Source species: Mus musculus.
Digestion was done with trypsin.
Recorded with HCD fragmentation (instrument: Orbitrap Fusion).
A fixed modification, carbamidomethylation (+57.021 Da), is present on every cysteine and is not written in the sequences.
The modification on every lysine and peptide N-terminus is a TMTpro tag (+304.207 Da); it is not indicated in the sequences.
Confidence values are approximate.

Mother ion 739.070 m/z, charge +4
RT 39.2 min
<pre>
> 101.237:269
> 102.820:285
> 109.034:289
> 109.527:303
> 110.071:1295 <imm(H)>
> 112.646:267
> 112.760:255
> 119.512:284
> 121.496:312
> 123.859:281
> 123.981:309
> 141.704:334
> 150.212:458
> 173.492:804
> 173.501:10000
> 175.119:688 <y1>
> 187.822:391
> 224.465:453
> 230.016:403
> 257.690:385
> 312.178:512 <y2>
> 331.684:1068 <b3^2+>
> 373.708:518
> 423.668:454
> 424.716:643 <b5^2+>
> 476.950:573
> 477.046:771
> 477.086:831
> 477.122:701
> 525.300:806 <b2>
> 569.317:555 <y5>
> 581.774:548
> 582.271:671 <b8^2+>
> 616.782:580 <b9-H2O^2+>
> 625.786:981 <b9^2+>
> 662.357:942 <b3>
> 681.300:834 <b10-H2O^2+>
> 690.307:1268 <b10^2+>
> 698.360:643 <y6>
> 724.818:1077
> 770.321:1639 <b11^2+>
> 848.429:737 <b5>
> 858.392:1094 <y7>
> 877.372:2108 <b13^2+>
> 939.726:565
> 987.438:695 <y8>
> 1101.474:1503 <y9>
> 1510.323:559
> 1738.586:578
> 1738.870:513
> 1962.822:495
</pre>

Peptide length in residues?
Length: 23 residues.

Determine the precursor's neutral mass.
It comes to 2952.251 Da, via (m/z − 1.00728) × 4.

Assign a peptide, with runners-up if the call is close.
GYHAN(deam)EEGSECVDVNECETGVHR (confidence 98%)

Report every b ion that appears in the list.
b2, b3, b5, b8, b9, b10, b11 and b13.

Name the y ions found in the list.
y1, y2, y5, y6, y7, y8 and y9.

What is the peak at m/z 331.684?
Identity of m/z 331.684: b3^2+ - the first 3 residues (GYH), charge 2+.